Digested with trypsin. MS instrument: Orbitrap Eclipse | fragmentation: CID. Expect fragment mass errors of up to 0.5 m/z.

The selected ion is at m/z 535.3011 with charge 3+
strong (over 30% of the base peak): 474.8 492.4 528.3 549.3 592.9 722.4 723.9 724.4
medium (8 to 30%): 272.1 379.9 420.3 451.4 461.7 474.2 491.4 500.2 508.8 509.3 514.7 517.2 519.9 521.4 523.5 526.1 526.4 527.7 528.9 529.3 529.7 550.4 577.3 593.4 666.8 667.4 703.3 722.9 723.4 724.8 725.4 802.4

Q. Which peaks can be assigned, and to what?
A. 528.3 (y9^2+); 592.9 (y10^2+); 549.3 (b2); 420.3 (b1); 703.3 (b4); 451.4 (y7^2+); 802.4 (b5 or y6); 666.8 (b9^2+); 272.1 (y2); 521.4 (a2)

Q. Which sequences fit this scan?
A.
#1 (tmtpro)-DEPGVQFVRPR 99%